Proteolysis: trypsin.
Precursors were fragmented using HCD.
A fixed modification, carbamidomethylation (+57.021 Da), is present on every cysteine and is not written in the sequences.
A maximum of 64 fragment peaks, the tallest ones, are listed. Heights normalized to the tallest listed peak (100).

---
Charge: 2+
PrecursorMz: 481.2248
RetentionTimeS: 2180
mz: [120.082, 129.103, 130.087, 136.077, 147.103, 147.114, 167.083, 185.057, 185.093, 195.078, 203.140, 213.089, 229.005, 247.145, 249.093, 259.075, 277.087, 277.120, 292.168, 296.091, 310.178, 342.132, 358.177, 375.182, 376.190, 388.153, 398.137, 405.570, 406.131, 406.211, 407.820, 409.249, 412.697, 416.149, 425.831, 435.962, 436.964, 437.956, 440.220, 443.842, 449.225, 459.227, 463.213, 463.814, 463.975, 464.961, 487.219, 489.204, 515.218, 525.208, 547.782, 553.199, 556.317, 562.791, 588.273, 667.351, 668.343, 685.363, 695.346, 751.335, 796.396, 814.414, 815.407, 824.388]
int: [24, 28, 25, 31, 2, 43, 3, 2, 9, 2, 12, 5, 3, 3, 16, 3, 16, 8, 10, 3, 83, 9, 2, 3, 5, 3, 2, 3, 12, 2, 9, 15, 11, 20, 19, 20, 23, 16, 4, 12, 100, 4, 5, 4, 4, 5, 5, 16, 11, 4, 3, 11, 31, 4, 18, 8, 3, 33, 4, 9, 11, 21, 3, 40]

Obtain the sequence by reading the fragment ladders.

The 2+ precursor ion, m/z 481.2248, has neutral mass 960.435 Da.

Stepping through the y ions from the C-terminus, beginning from water plus a proton (19.018):
y1 147.114: +128.096 = K
y2 310.178: +163.064 = Y
y3 409.249: +99.071 = V
y4 556.317: +147.068 = F
y5 685.363: +129.046 = E
y6 814.414: +129.051 = E
Delta (MH+ - last y): 147.03 = M(+15.99)

b ladder as read from the N-terminus, with a proton (1.007) as the base:
b2 277.087: +276.080 = a gap consistent with E + M(+15.99)
b3 406.131: +129.044 = E
b4 553.199: +147.068 = F
From: last b ion; to: whole peptide (MH+ - H2O); difference: 390.23 = a gap, not read here

The spectrum matches M(+15.99)EEFVYK, whose calculated mass is 960.426 Da.

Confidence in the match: high, 99%
Fragment matches:
147.114,y1
310.178,y2
409.249,y3
556.317,y4
685.363,y5
814.414,y6
277.087,b2
406.131,b3
553.199,b4
129.103,y1-H2O
130.087,y1-NH3
292.168,y2-H2O
667.351,y5-H2O
668.343,y5-NH3
796.396,y6-H2O
213.089,b2-CH4SO
259.075,b2-H2O
342.132,b3-CH4SO
489.204,b4-CH4SO
588.273,b5-CH4SO
751.335,b6-CH4SO
249.093,a2
525.208,a4
449.225,prec-CH4SO 2+
247.145,internal FV
277.120,internal EF
358.177,internal EFV-H2O
376.190,internal EFV
120.082,imm(F)
136.077,imm(Y)